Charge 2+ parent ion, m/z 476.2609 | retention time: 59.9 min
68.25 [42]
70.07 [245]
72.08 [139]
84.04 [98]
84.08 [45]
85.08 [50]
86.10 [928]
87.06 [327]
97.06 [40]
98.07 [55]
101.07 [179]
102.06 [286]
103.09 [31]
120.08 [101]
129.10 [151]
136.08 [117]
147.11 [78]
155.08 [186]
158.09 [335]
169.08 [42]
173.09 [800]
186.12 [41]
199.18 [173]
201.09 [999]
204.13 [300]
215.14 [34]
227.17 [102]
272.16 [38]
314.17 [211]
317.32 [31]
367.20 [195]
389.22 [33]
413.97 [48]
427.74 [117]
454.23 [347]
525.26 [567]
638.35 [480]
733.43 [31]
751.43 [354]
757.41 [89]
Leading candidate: AELLASYGK
Confidence in the match: 99%
Theoretical neutral mass: 950.5073 Da | Precursor error: -0.1 ppm | Share of listed intensity explained: 75% | Bond coverage: 7 of 8 | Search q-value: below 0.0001 | From protein: indole-3-glycerol-phosphate synthase (CHLRE_13g575800v5, A0A2K3D004) | Protein positions: 266-274 | Species: Chlamydomonas reinhardtii | Observed mass: 950.507 Da | Order taken from the database: A1-E2
Ion assignments:
| m/z | ion |
|---|---|
| 84.04 | Imm-E-H2O |
| 84.08 | Imm-K-NH3 |
| 86.10 | Imm-L/I |
| 102.06 | Imm-E |
| 129.10 | y(1)-H2O |
| 136.08 | Imm-Y |
| 147.11 | y(1) |
| 173.09 | a(2) |
| 186.12 | y(2)-H2O |
| 199.18 | internal LL-CO |
| 201.09 | b(2) |
| 204.13 | y(2) |
| 227.17 | internal LL |
| 272.16 | internal LAS |
| 314.17 | b(3) |
| 367.20 | y(3) |
| 454.23 | y(4) |
| 525.26 | y(5) |
| 638.35 | y(6) |
| 751.43 | y(7) |

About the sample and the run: Sample source (organism): Chlamydomonas reinhardtii. Sample conditions: material: soluble secretome of mating gametes; extract: SDS-PAGE gel slice, tryptic digest. The digestion used trypsin. For these measurements the instrument was Orbitrap Fusion.